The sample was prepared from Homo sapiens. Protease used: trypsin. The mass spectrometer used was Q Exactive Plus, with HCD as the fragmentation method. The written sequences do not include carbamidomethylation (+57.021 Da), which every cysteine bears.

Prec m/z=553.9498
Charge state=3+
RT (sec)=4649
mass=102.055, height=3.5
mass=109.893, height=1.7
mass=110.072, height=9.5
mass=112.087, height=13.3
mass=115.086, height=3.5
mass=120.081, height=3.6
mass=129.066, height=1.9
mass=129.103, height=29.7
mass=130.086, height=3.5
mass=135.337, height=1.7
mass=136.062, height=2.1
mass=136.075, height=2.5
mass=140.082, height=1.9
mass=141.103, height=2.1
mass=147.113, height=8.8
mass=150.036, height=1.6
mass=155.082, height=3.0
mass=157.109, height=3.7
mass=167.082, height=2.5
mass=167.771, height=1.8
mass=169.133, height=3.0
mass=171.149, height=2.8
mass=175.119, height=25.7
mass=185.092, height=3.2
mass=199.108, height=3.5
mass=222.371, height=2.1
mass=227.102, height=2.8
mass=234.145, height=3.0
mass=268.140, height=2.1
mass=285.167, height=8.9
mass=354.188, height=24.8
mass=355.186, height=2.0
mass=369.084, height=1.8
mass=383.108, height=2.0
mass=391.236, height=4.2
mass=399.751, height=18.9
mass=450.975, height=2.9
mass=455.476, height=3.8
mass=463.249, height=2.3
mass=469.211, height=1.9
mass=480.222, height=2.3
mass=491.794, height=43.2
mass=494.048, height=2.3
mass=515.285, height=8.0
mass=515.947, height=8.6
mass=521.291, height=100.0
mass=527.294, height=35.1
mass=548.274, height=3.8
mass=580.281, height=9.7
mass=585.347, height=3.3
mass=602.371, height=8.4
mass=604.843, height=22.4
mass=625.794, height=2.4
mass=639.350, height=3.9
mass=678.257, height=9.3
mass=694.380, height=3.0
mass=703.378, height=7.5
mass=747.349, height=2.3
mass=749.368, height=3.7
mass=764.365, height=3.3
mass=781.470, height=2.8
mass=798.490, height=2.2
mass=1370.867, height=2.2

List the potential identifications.
RQS(ph)PEPSPVTLGRR - confident

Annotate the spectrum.
- 102.055: imm(E)
- 112.087: imm(R-NH3)
- 157.109: y1-H2O
- 167.082: PS-H2O internal
- 175.119: y1
- 185.092: PS internal
- 199.108: PE-CO internal
- 227.102: PE internal
- 268.140: b2-NH3
- 285.167: b2
- 354.188: b3-H3PO4
- 391.236: y7-NH3++
- 399.751: y7++
- 491.794: y9++
- 521.291: precursor-H3PO4+++
- 548.274: precursor-NH3+++
- 580.281: b5-H3PO4
- 585.347: y5-NH3
- 602.371: y5
- 604.843: y11++
- 639.350: y12-H3PO4++
- 678.257: b5
- 694.380: b13-H3PO4++
- 703.378: y13-H3PO4++
- 764.365: b7-H3PO4
- 781.470: y7-NH3
- 798.490: y7

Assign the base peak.
m/z 521.291: precursor-H3PO4+++, the whole peptide after loss of phosphoric acid.

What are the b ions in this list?
b2 and b5.

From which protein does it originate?
Bromodomain adjacent to zinc finger domain protein 1A (BAZ1A, Q9NRL2), residues 1411 to 1424.